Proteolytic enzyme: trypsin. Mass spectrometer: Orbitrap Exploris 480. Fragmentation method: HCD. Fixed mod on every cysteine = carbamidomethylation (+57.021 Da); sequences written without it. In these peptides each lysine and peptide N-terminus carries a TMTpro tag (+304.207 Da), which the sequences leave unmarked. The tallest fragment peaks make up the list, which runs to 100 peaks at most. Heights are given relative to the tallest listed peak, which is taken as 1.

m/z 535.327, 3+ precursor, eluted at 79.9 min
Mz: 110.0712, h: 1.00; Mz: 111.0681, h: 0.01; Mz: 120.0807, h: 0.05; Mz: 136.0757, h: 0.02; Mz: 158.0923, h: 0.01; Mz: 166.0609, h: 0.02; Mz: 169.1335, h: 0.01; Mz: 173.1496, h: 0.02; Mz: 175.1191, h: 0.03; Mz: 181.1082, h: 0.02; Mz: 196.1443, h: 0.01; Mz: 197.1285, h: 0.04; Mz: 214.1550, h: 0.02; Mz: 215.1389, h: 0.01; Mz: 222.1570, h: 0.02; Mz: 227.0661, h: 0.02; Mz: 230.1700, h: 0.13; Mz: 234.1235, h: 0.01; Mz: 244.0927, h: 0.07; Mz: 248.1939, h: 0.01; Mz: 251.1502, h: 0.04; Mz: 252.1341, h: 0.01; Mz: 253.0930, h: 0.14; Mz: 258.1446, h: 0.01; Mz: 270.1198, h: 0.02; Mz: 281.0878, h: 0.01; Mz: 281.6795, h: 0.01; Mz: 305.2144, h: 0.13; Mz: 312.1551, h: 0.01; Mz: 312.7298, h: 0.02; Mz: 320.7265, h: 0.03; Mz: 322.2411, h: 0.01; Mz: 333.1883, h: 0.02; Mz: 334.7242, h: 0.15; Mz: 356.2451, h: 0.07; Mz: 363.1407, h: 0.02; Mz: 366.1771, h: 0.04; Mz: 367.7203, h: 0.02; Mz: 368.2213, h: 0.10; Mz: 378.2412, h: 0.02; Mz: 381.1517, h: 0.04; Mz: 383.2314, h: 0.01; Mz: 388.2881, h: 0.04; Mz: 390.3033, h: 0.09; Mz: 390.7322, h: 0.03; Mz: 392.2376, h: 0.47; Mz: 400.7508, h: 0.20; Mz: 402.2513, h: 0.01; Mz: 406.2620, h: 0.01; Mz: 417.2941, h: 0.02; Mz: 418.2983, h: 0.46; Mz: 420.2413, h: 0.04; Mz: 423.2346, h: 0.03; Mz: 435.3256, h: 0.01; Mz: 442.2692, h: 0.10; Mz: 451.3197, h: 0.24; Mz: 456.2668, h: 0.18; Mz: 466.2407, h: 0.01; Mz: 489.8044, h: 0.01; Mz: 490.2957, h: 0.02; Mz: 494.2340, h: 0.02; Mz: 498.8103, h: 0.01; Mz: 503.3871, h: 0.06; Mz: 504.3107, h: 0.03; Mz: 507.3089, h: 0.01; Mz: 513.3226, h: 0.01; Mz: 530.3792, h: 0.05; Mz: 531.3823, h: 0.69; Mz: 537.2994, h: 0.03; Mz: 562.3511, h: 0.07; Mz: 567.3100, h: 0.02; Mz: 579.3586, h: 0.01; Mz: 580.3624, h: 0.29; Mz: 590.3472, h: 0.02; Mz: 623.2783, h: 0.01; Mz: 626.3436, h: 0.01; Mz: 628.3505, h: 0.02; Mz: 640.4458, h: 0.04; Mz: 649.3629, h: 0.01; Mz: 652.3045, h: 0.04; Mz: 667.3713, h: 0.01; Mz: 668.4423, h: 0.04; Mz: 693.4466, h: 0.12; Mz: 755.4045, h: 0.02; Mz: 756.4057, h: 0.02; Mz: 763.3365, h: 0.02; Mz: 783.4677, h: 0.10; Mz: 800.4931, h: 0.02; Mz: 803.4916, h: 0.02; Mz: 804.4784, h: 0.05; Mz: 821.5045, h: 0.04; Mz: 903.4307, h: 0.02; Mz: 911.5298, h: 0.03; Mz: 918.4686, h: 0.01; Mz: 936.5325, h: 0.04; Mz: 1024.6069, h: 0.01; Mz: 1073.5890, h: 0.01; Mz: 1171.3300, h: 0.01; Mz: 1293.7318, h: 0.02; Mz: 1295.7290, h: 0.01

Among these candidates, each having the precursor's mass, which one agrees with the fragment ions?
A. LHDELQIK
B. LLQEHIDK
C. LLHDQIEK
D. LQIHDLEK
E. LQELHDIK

Chosen: C (LLHDQIEK). Matched b and y ions per candidate: 2 for A, 5 for B, 16 for C, 7 for D and 2 for E.

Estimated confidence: almost certain
Annotated peaks: 110.0712 -> immonium H, 531.3823 -> b2, 392.2376 -> b4++, 418.2983 -> b1, 580.3624 -> y2, 451.3197 -> y1, 456.2668 -> b5++, 334.7242 -> b3++, 253.0930 -> HD internal, 305.2144 -> cleaved tag, 693.4466 -> y3, 783.4677 -> b4, 390.3033 -> a1, 244.0927 -> DQ internal, 562.3511 -> y2-H2O, 503.3871 -> a2, 804.4784 -> y4-NH3, 936.5325 -> y5, 668.4423 -> b3, 251.1502 -> LH internal, 640.4458 -> a3, 366.1771 -> LHD internal, 381.1517 -> HDQ internal, 821.5045 -> y4, 537.2994 -> y6++, 911.5298 -> b5, 494.2340 -> LHDQ internal, 803.4916 -> y4-H2O, 402.2513 -> y4-H2O++, 383.2314 -> b4-H2O++, 1073.5890 -> y6, 281.6795 -> y2-H2O++, 1024.6069 -> b6